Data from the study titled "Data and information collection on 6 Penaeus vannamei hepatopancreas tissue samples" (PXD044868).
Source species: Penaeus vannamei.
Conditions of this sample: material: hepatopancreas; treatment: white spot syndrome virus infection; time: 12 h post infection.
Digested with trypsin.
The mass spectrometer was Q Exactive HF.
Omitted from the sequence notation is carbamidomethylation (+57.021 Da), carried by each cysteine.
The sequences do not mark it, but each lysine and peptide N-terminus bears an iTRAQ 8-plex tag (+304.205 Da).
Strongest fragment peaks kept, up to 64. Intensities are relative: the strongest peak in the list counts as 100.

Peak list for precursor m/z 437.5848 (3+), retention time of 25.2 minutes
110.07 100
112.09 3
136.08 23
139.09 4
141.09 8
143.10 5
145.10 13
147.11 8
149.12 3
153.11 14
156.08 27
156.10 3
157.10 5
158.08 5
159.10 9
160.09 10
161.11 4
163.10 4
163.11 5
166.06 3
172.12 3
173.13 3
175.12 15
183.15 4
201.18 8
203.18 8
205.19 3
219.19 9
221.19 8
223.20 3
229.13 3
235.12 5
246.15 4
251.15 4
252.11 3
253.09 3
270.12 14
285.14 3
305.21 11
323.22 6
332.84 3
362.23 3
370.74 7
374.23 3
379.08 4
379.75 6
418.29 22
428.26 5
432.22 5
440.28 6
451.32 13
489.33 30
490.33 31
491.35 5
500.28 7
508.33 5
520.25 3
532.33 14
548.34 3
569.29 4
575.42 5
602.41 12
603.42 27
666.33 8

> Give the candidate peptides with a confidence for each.
- LNLPHGEAR [very high]

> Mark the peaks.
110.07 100 imm(H)
112.09 3 imm(R-17)
136.08 23 unknown
139.09 4 unknown
141.09 8 unknown
143.10 5 unknown
145.10 13 unknown
147.11 8 unknown
149.12 3 unknown
153.11 14 unknown
156.08 27 unknown
156.10 3 unknown
157.10 5 unknown
158.08 5 unknown
159.10 9 unknown
160.09 10 unknown
161.11 4 unknown
163.10 4 unknown
163.11 5 unknown
166.06 3 unknown
172.12 3 unknown
173.13 3 unknown
175.12 15 y1
183.15 4 unknown
201.18 8 unknown
203.18 8 unknown
205.19 3 unknown
219.19 9 unknown
221.19 8 unknown
223.20 3 unknown
229.13 3 y2-17
235.12 5 unknown
246.15 4 y2
251.15 4 unknown
252.11 3 unknown
253.09 3 unknown
270.12 14 unknown
285.14 3 y5^2
305.21 11 unknown
323.22 6 unknown
332.84 3 unknown
362.23 3 unknown
370.74 7 unknown
374.23 3 unknown
379.08 4 unknown
379.75 6 unknown
418.29 22 b1
428.26 5 unknown
432.22 5 y4
440.28 6 b5^2
451.32 13 unknown
489.33 30 unknown
490.33 31 unknown
491.35 5 unknown
500.28 7 unknown
508.33 5 unknown
520.25 3 unknown
532.33 14 b2
548.34 3 unknown
569.29 4 y5
575.42 5 unknown
602.41 12 unknown
603.42 27 unknown
666.33 8 y6

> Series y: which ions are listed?
y1, y2, y4, y5 and y6.

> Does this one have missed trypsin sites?
There are none.

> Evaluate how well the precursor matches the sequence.
The computed m/z is 437.5876; the error is therefore -6.4 ppm.

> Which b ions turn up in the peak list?
b1, b2 and b5.